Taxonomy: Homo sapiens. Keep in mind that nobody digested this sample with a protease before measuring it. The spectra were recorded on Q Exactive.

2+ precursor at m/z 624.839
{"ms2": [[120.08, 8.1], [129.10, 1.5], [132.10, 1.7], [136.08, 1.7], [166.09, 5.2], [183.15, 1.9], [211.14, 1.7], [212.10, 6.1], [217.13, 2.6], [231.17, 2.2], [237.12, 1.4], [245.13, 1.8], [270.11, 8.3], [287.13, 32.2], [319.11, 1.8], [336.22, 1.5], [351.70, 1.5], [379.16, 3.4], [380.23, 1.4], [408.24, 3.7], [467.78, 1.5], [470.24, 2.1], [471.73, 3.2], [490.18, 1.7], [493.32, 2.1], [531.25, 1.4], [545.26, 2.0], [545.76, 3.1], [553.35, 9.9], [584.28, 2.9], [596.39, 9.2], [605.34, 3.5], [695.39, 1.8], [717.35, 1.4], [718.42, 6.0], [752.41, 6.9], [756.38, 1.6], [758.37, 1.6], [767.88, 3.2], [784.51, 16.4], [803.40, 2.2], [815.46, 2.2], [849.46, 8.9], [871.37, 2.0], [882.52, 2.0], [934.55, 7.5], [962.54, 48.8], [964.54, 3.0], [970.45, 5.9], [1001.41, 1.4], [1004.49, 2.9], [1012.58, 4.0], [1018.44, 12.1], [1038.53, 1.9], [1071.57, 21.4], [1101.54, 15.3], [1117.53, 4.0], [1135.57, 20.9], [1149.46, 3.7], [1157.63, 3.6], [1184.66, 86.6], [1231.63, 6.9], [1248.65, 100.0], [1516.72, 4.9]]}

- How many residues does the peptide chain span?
  13 residues.

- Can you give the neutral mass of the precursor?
  First m/z − 1.00728, then × 2: 1247.663 Da.

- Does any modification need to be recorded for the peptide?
  No, none.

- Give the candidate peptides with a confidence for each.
  LPGPKPGAPFPNG [0.99]

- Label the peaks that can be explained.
  a2: 183.15
b2: 211.14
y3-NH3: 270.11
y3: 287.13
internal PGPK: 380.23
b9++: 408.24
internal PGAPF: 470.24
b5: 493.32
y5: 531.25
b8: 718.42
y8: 756.38
a10: 934.55
b10: 962.54
y11: 1038.53

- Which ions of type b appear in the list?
  b2, b5, b8, b9 and b10.